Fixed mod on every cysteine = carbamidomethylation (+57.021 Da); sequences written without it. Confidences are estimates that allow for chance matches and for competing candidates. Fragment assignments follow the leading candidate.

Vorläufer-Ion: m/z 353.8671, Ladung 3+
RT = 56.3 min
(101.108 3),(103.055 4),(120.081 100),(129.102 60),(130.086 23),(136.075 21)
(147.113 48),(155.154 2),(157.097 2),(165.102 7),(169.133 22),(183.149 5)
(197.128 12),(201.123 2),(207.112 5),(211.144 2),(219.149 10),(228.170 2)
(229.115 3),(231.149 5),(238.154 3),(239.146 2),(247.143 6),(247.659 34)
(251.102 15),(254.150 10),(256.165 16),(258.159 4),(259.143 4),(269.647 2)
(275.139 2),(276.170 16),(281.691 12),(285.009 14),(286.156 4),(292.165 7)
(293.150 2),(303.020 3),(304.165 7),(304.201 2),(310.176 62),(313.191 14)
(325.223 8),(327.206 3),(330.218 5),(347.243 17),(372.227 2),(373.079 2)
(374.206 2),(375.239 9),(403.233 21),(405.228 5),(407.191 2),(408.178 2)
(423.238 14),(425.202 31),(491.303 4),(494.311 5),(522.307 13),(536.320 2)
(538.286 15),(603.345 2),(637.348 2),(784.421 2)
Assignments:
mz,ion
147.113,y1
310.176,y2
425.202,y3
538.286,y4
269.647,y4^2
637.348,y5
784.421,y6
276.170,b2
423.238,b3
522.307,b4
129.102,y1-H2O
130.086,y1-NH3
292.165,y2-H2O
293.150,y2-NH3
407.191,y3-H2O
408.178,y3-NH3
258.159,b2-H2O
259.143,b2-NH3
405.228,b3-H2O
494.311,a4
219.149,internal FV-CO
247.143,internal FV
375.239,internal KFV
101.108,imm K
120.081,imm F
136.075,imm Y
Candidate peptides:
  FKFVLDYK	99%
Molecular formula: C54H78N10O12
Explained intensity: 63%
Bond coverage: 6 of 7
Source protein: Cilia- and flagella-associated protein 57 (CFAP57, Q96MR6)
Measured neutral mass: 1058.579 Da

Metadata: The specimen is from Homo sapiens. Conditions of this sample: material: ejaculated spermatozoa. Digestion was done with trypsin. The spectra were recorded with HCD fragmentation.